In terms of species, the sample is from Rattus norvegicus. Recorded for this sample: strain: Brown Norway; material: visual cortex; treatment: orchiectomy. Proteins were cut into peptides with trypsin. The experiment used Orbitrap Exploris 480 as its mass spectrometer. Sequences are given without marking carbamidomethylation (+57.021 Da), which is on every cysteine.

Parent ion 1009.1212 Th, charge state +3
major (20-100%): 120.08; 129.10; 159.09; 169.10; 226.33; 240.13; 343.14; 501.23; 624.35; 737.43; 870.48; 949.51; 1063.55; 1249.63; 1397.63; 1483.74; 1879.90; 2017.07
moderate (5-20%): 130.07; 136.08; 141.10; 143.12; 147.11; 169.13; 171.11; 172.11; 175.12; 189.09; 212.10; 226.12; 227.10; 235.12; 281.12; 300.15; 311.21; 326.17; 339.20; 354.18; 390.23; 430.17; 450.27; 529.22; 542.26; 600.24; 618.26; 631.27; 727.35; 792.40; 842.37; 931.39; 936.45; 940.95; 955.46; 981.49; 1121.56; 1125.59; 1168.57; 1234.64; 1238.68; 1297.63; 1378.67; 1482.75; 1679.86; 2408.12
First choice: STSGPGMPMNWPQFEEWNPDLPHTAAK [probable, 90%]
Matched intensity: 44%; Backbone bonds with an ion: 11 of 26; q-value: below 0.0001; Source protein: Protein kinase C and casein kinase substrate in neurons protein 1 (Pacsin1, Q9Z0W5); Location: 286-312; Protein's organism: Rattus norvegicus; Neutral mass: 3024.342 Da; Residues the ladder does not order: S1-T2, S3-M7, P8-W11, P12-E15, P19-D20, P22-H23, T24-A26
What each peak is: 120.08 imm F; 129.10 y(1)-H2O; 147.11 y(1); 159.09 imm W; 189.09 b(2); 212.10 GPG internal; 326.17 PDL internal; 343.14 PMN internal; 390.23 y(4); 430.17 EWN internal; 529.22 PMNW internal; 600.24 b(7)-H2O; 618.26 b(7); 624.35 y(6); 631.27 PQFEE internal; 737.43 y(7); 949.51 y(9); 1063.55 y(10); 1249.63 y(11); 1378.67 y(12); 1879.90 y(16); 2408.12 y(20)